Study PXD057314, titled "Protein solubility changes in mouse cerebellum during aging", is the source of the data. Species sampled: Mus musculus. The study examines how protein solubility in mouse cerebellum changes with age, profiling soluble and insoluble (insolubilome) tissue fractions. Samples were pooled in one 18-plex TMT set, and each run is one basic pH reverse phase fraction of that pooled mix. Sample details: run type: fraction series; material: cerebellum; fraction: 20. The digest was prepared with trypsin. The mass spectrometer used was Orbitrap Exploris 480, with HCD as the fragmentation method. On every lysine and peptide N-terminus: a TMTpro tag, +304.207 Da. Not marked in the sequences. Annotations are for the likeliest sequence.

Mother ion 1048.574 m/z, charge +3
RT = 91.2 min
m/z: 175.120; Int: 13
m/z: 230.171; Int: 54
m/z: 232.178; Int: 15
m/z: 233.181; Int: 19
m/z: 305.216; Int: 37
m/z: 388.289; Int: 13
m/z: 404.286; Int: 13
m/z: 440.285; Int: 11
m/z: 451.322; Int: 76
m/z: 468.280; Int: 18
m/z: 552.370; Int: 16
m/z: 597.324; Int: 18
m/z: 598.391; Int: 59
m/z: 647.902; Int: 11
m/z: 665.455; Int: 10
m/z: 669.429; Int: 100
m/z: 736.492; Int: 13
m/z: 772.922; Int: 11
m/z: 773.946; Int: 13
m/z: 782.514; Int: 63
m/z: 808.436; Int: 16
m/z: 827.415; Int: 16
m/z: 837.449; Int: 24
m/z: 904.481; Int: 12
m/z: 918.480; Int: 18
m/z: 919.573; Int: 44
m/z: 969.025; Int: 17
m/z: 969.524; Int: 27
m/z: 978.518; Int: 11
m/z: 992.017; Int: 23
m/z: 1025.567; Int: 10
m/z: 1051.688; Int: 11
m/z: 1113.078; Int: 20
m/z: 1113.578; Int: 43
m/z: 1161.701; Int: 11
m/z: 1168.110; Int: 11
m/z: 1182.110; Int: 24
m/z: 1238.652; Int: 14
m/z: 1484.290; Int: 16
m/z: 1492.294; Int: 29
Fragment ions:
451.322 → y1+ +K
598.391 → y2+ +F
669.429 → y3+ +A
782.514 → y4+ +L
919.573 → y5+ +H
1161.701 → y7+ +LE
468.280 → b1+ +Y
597.324 → b2+ +E
827.415 → b4+ +TE
772.922 → b8++
808.436 → b9++ +A
918.480 → b11++ +GY
992.017 → b12++ +F
1113.078 → b14++ +LE
440.285 → a1+
305.216 → tag ion
1113.578 → b14++ isotope
Best hit: YETEKNNGAGYFLEHLAFK [99%]
Modifications: only the fixed ones; Molecular formula: C127[13C]21H222N28[15N]6O40; Explained intensity: 60%; Backbone bonds with an ion: 12 of 18; Observed mass: 3142.700 Da